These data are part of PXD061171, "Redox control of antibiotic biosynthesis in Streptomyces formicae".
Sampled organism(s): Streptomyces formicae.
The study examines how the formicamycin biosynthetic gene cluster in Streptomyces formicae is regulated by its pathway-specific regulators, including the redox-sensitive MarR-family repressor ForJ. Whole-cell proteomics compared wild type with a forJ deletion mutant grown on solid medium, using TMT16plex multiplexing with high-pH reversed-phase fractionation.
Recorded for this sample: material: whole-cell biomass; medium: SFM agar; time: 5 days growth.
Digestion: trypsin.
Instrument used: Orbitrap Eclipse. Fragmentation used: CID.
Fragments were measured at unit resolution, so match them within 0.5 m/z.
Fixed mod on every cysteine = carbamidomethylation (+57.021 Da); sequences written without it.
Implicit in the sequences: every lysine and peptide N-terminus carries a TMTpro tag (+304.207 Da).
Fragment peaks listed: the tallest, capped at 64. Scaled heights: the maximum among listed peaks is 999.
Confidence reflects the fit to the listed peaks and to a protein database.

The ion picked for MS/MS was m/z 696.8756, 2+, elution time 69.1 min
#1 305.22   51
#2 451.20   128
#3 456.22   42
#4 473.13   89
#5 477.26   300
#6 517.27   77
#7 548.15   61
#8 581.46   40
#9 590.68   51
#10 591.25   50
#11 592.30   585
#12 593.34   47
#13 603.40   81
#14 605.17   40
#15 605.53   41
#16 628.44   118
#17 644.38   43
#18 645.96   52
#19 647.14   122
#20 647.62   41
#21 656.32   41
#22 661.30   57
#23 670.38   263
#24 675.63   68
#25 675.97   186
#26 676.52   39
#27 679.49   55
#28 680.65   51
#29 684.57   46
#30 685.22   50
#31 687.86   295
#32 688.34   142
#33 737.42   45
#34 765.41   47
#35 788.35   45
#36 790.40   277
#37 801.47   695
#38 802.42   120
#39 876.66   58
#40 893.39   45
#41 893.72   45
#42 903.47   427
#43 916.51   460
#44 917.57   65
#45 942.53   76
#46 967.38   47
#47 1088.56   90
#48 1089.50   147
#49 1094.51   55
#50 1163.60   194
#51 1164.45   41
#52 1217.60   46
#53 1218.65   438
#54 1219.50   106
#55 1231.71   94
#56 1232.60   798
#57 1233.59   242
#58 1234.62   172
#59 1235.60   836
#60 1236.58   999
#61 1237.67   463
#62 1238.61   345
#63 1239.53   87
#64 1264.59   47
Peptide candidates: {"GDDVVLWER": 0.99}
Modifications: only the fixed ones | Calculated monoisotopic mass: 1391.7370 Da | Precursor mass error: -0.2 ppm | Explained intensity: 38% | Cleavages seen: 6 of 8 | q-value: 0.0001 | From protein: Uncharacterized protein (KY5_4994c, A0A291QEH9)
Assigned peaks:
m/z 473.13: y3-NH3
m/z 477.26: b2
m/z 592.30: b3
m/z 593.34: b3 isotope
m/z 603.40: y4
m/z 687.86: precursor-H2O++
m/z 790.40: b5
m/z 801.47: y6
m/z 802.42: y6 isotope
m/z 903.47: b6
m/z 916.51: y7
m/z 917.57: y7 isotope
m/z 1089.50: b7
m/z 1218.65: b8
m/z 1219.50: b8 isotope